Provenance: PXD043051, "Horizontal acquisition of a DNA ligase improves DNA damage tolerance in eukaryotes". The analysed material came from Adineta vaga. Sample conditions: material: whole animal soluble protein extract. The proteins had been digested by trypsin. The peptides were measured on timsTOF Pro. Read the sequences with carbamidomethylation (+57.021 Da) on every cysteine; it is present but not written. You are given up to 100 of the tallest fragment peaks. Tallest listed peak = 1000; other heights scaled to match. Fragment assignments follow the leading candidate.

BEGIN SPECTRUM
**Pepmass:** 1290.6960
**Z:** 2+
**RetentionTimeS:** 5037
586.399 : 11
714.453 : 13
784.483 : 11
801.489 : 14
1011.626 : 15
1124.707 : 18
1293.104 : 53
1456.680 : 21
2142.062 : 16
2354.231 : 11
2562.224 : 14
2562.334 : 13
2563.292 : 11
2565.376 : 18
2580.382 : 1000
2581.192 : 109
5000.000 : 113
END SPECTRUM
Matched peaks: 1456.680 [y12], 2142.062 [y18], 2354.231 [y20 +IV], 586.399 [b5], 714.453 [b6 +Q], 801.489 [b7 +S], 1011.626 [b9 +PL], 1124.707 [b10 +L], 2580.382 [p]
Suggested sequence: IIIVFQSPLLPDNQEYGEHLVR [90%]
Mods: none; Formula: C119H186N30O34; Observed mass: 2579.377 Da; Order not fixed by the main ion series: I3-V4, P8-L9, P11-R22